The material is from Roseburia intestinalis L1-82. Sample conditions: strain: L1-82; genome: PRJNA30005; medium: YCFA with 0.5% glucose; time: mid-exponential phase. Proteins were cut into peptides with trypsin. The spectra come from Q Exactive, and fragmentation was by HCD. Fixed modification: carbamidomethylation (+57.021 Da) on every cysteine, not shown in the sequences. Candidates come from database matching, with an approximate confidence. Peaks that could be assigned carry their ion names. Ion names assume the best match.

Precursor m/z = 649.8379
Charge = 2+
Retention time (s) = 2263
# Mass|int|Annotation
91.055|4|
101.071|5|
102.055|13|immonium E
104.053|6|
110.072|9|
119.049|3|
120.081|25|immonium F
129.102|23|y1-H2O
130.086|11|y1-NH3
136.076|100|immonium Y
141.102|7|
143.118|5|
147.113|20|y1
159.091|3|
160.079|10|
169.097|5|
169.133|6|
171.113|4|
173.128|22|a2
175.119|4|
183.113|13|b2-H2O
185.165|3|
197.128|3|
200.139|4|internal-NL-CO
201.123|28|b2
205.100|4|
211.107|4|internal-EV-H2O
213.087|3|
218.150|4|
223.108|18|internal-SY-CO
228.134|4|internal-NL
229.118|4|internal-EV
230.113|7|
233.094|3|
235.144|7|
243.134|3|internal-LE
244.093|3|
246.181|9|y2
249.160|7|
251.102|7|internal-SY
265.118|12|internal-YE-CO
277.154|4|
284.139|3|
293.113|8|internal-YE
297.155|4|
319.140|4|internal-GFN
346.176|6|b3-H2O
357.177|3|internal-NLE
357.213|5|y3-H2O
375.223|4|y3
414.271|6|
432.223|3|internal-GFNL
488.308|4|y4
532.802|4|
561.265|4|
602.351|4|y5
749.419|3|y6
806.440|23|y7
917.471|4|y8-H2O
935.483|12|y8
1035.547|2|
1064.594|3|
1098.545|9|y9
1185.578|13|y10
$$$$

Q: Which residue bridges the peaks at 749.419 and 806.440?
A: The gap is 57.021, which matches glycine (G), residue mass 57.021.

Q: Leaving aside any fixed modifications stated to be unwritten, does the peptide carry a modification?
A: No, nothing to report.

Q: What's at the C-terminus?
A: Lysine, written K.

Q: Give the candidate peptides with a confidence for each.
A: ISYEGFNLEVK - 0.99

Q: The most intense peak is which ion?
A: The peak at m/z 136.076 is assigned to immonium Y, which represents the immonium ion of tyrosine.

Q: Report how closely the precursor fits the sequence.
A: The error is +4.5 ppm, given a calculated m/z of 649.8350.

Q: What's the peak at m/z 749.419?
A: The signal at m/z 749.419 corresponds to y6, namely the last 6 residues (FNLEVK), charge 1+.